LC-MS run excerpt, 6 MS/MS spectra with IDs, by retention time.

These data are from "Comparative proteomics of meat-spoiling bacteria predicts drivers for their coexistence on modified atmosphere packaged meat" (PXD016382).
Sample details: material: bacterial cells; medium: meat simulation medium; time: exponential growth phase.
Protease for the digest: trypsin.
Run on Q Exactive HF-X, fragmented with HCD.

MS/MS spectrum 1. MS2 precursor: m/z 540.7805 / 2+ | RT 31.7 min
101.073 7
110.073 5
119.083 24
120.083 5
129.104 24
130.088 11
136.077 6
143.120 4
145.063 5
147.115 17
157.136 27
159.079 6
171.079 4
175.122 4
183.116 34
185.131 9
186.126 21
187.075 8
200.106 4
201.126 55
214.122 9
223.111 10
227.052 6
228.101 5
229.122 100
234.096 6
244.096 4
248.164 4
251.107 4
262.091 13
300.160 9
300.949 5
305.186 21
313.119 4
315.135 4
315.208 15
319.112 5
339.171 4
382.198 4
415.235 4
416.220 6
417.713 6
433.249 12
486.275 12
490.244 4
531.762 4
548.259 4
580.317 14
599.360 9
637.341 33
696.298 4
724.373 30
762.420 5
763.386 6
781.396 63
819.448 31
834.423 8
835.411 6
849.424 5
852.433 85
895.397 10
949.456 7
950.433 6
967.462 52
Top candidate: LDAGSGFQGTK (prob. 99%)
Formula: C46H73N13O17; Precursor error: +20.1 ppm
Interpreted peaks: y1 at 147.115 | y2 at 248.164 | y3 at 305.186 | y4 at 433.249 | y5 at 580.317 | y6 at 637.341 | y7 at 724.373 | y8 at 781.396 | y9 at 852.433 | y10 at 967.462 | b2 at 229.122 | b3 at 300.160 | y1-H2O at 129.104 | y1-NH3 at 130.088 | y4-H2O at 415.235 | y4-NH3 at 416.220 | y8-H2O at 763.386 | y8-H2O(2+) at 382.198 | y9-H2O at 834.423 | y9-NH3 at 835.411 | y9-H2O(2+) at 417.713 | y10-H2O at 949.456 | y10-NH3 at 950.433 | b4-H2O at 339.171 | a2 at 201.126 | internal GS at 145.063 | internal GT at 159.079 | internal DA at 187.075 | internal DAG at 244.096 | imm Q at 101.073 | imm F at 120.083

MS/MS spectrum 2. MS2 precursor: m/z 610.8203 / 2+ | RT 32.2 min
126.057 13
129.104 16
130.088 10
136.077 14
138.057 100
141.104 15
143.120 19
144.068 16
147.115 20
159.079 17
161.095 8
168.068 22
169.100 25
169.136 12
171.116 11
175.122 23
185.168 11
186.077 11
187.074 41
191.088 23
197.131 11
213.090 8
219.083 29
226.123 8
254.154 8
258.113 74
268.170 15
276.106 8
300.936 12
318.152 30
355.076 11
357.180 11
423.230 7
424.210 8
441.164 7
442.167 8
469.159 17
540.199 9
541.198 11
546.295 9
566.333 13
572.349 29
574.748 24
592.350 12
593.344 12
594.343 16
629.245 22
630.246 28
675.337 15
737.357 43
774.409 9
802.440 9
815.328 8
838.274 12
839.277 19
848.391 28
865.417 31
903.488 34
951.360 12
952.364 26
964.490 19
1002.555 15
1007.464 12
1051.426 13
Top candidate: M[Oxidation]AVTTEPGLASK (prob. 90%)
Formula: C51H89N13O19S; Precursor error: +11.6 ppm
Interpreted peaks: y1 at 147.115 | y6 at 572.349 | y8 at 802.440 | y9 at 903.488 | y10 at 1002.555 | b2 at 219.083 | b3 at 318.152 | y1-H2O at 129.104 | y1-NH3 at 130.088 | b3-CH4SO at 254.154 | a2 at 191.088
Probably co-isolated: DAAVQGQEFEK (2+, m/z 611.30): b2 at 187.074 | b3 at 258.113 | b4 at 357.180 | y3 at 423.230 | y6 at 737.357 | y7 at 865.417 | y8 at 964.490

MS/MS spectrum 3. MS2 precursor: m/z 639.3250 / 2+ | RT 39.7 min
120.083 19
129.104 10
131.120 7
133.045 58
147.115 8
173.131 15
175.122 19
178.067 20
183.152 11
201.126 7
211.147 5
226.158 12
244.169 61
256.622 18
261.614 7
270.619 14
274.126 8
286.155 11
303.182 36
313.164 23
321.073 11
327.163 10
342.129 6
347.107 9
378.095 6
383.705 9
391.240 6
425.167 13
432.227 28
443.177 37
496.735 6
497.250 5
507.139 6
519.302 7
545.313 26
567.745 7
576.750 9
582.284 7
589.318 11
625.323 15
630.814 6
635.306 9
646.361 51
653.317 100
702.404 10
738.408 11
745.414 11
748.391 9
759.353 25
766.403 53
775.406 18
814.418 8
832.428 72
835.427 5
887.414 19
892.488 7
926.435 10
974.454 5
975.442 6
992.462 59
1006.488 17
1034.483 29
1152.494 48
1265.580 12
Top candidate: REPNFDQFPK (prob. 99%)
Formula: C58H84N16O17; Precursor error: +12.1 ppm; Organism: Brochothrix thermosphacta
Interpreted peaks: y1 at 147.115 | y2 at 244.169 | y3 at 391.240 | y4 at 519.302 | b2 at 286.155 | b4 at 497.250 | b6 at 759.353 | b7 at 887.414 | b8 at 1034.483 | y1-H2O at 129.104 | y2-H2O at 226.158 | a8 at 1006.488 | precursor-NH3(2+) at 630.814 | imm F at 120.083
Probably co-isolated: HGM[Oxidation]TPIIC[Carbamidomethyl]C[Carbamidomethyl]GETLEQR (3+, m/z 639.97): y1 at 175.122 | y2 at 303.182 | b3 at 342.129 | y3 at 432.227 | b4 at 443.177 | y4 at 545.313 | y5 at 646.361 | b6 at 653.317 | b7 at 766.403 | y6 at 775.406 | y7 at 832.428 | b8 at 926.435 | y8 at 992.462 | y9 at 1152.494 | y10 at 1265.580

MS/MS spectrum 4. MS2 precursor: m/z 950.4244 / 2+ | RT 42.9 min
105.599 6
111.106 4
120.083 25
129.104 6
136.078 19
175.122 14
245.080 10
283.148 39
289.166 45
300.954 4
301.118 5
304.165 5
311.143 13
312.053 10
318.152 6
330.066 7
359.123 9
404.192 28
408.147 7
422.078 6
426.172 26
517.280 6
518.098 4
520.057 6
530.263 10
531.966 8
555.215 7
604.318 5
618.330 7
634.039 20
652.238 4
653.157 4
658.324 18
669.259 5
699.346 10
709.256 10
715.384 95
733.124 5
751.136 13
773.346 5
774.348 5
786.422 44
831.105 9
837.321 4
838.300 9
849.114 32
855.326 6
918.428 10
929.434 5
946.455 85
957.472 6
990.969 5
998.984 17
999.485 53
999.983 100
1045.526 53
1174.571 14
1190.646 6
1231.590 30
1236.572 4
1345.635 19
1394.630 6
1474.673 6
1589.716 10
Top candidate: FYDENGEVC[Carbamidomethyl]APTIDNR (prob. 99%)
Formula: C80H118N22O30S; Precursor error: +12.5 ppm; Organism: Brochothrix thermosphacta
Interpreted peaks: y1 at 175.122 | y2 at 289.166 | y3 at 404.192 | y4 at 517.280 | y5 at 618.330 | y6 at 715.384 | y7 at 786.422 | y8 at 946.455 | y9 at 1045.526 | y10 at 1174.571 | y11 at 1231.590 | y12 at 1345.635 | y13 at 1474.673 | y14 at 1589.716 | b2 at 311.143 | b3 at 426.172 | b4 at 555.215 | b5 at 669.259 | b7 at 855.326 | y8-NH3 at 929.434 | b5-NH3 at 652.238 | b6-NH3 at 709.256 | b7-H2O at 837.321 | b7-NH3 at 838.300 | a2 at 283.148 | internal DE at 245.080 | internal ENG at 301.118 | internal DEN at 359.123 | internal YDE at 408.147 | imm F at 120.083 | imm Y at 136.078

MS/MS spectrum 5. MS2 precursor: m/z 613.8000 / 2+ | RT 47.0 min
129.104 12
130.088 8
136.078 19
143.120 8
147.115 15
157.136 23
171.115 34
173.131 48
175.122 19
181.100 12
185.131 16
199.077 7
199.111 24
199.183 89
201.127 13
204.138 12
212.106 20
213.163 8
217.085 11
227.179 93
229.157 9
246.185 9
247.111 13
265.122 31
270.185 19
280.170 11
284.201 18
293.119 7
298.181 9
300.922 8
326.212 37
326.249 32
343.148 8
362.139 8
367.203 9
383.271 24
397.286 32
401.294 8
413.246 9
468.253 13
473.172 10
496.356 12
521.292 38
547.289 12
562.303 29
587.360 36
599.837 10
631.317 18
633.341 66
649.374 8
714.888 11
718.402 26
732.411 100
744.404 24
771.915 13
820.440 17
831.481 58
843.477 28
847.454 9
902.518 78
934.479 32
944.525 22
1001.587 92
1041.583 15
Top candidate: EYSEMGELIR (prob. 90%)
Formula: C52H83N13O19S; Precursor error: +16.7 ppm; Organism: Brochothrix thermosphacta
Interpreted peaks: y1 at 175.122 | y3 at 401.294 | y5 at 587.360 | y6 at 718.402 | y7 at 847.454 | y8 at 934.479 | b2 at 293.119 | b3-H2O at 362.139 | a2 at 265.122 | imm Y at 136.078
Probably co-isolated: IIVAVVASNVSR (2+, m/z 614.38): b2 at 227.179 | b3 at 326.249 | b4 at 397.286 | b5 at 496.356 | y5 at 562.303 | y6 at 633.341 | y7 at 732.411 | y8 at 831.481 | y9 at 902.518 | y10 at 1001.587

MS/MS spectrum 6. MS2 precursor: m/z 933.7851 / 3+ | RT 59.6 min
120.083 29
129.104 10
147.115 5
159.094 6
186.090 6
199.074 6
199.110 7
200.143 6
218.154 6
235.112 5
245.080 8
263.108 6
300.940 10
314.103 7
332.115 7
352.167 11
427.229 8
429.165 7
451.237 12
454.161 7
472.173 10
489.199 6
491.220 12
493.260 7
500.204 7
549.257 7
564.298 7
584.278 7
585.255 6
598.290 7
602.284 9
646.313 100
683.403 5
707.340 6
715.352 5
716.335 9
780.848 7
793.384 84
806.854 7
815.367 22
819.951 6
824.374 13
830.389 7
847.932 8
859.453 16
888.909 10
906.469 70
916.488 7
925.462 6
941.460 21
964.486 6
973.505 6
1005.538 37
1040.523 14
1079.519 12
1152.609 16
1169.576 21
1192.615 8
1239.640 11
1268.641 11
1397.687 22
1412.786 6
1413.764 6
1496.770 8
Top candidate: QGSSELGKWDDLDESFVLFPSDEAK (prob. 99%)
Formula: C124H183N29O45; Precursor error: +14.7 ppm; Organism: Brochothrix thermosphacta
Interpreted peaks: y1 at 147.115 | y2 at 218.154 | y5 at 549.257 | y6 at 646.313 | y7 at 793.384 | y8 at 906.469 | y9 at 1005.538 | y10 at 1152.609 | y11 at 1239.640 | b2 at 186.090 | b5 at 489.199 | b6 at 602.284 | b13(2+) at 716.335 | b14(2+) at 780.848 | b15(2+) at 824.374 | b21(2+) at 1169.576 | y1-H2O at 129.104 | y2-H2O at 200.143 | b5-NH3 at 472.173 | b6-H2O at 584.278 | b6-NH3 at 585.255 | b15-H2O(2+) at 815.367 | b16-H2O(2+) at 888.909 | internal SF at 235.112 | internal DE at 245.080 | internal DES-H2O at 314.103 | internal DES at 332.115 | internal PSDE at 429.165 | internal PSDEA at 500.204 | imm F at 120.083 | imm W at 159.094
Probably co-isolated: GNPTVEVEVFTEAGGFGR (2+, m/z 933.47): y5 at 493.260 | y6 at 564.298 | b6 at 598.290 | y9 at 941.460 | y10 at 1040.523 | y12 at 1268.641 | y13 at 1397.687